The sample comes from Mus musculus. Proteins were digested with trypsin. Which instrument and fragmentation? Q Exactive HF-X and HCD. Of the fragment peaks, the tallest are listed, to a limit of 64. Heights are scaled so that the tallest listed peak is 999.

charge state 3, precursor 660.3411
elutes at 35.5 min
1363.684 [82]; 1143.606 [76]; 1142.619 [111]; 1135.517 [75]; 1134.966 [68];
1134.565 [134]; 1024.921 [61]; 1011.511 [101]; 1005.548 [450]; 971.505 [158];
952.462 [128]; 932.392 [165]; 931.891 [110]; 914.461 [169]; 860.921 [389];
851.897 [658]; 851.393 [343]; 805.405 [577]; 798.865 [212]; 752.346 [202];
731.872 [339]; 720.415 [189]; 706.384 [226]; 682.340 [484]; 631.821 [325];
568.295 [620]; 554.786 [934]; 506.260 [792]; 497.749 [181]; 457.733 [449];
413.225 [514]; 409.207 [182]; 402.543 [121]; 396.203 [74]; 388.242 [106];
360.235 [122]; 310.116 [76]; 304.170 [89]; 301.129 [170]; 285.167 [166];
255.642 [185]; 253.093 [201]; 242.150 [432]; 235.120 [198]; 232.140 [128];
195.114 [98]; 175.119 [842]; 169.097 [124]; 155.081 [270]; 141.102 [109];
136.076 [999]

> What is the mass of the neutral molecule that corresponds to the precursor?
Subtract 1.00728 from the m/z and multiply the result by 3: 1978.001 Da.

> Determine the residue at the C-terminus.
R, that is, arginine.

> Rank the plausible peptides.
GAIQFVTQYQHSSTQKR - 99%

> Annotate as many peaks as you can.
imm Y 136.076
y1 175.119
y13^2 805.405
y7-H2O^2 413.225
y11^2 682.340
b3 242.150
y14-NH3^2 860.921
y12^2 731.872
y10^2 631.821
y6 706.384
y8 971.505
y9 1134.565
y11 1363.684

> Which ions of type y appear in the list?
y1, y6, y8, y9, y10, y11, y12 and y13.

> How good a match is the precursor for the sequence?
The mass error is -0.3 ppm, as the calculated m/z is 660.3413.

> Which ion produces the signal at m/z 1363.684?
The signal at m/z 1363.684 is annotated y11: the last 11 residues (TQYQHSSTQKR), charge 1+.